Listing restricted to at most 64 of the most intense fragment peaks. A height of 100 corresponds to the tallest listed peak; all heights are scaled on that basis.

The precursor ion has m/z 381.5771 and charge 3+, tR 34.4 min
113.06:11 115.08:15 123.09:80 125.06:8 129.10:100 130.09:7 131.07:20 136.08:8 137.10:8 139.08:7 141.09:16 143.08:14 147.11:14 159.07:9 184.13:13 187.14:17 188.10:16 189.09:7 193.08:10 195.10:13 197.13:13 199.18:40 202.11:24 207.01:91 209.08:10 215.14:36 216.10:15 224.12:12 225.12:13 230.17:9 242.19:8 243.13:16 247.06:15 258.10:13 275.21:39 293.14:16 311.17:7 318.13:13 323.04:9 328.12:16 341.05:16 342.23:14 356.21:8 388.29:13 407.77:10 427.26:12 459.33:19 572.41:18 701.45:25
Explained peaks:
130.09: y1-NH3
147.11: y1
188.10: a2
216.10: b2
230.17: y4++
275.21: y2
342.23: y6-H2O++
388.29: y3
407.77: y7++
427.26: IELA internal
459.33: y4
572.41: y5
701.45: y6
Proposed peptides:
  NTLIELAIKK, 99%
Modifications: none | Chemical formula: C52H95N13O15 | Mass error: +2.1 ppm | Share of listed intensity explained: 22% | Bonds covered: 8 of 9 | Source protein: Large ribosomal subunit protein uL10 (rpl10, Q8TZJ8) | Protein's organism: Pyrococcus furiosus | Observed mass: 1141.709 Da | Order not fixed by the main ion series: N1-T2

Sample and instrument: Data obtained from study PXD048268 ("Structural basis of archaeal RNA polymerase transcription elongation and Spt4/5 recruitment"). Species sampled: Pyrococcus furiosus. Conditions of this sample: strain: HisOnly; material: His-tag affinity eluate from cell lysate; genotype: plasmid expressing 6xHis-tag only; treatment: pulldown bait: His-tag only (control); time: 12 hours growth; medium: half-strength SME with yeast extract, peptone, pyruvate; setting: 95 °C, anaerobic. The protease used was trypsin. The instrument used was Q Exactive HF.